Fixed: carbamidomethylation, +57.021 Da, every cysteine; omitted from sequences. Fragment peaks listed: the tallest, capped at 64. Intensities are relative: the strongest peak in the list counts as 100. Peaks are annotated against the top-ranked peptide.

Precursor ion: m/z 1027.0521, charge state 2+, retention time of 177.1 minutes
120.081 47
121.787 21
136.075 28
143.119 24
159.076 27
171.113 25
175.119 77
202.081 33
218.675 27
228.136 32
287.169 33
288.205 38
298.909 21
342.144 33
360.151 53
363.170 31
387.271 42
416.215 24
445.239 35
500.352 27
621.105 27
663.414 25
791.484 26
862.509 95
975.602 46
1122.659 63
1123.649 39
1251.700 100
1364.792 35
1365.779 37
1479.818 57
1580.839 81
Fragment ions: y10 (1251.70); y7 (862.51); y13 (1580.84); y1 (175.12); y9 (1122.66); y12 (1479.82); b5 (360.15); F immonium (120.08); y8 (975.60); y3 (387.27); y2 (288.21); y11 (1364.79); b5-H2O (342.14); int(SGG) (202.08); int(GGI) (228.14); Y immonium (136.08); b2 (159.08); y4 (500.35); y6 (791.48); int(GI) (171.11); y5 (663.41); int(GI-CO) (143.12)
Peptide call: ASSGGITDIEFIAQYLVLR
Match confidence: firm
Mods: none; Theoretical neutral mass: 2052.0892 Da; Mass error: +0.2 ppm; From protein: Bifunctional glutamine synthetase adenylyltransferase/adenylyl-removing enzyme (glnE, B4EW47); Organism: Proteus mirabilis; Order not fixed by the main ion series: A1-S2, S3-G5

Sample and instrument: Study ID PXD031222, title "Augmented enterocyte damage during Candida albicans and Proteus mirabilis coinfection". Species in the dataset: Candida albicans and Proteus mirabilis HI4320. Experimental condition: strain: HI4320; medium: KBM cell culture medium; treatment: none (unconditioned medium); time: 5 h. The digesting enzyme was trypsin. Instrument | Q Exactive HF.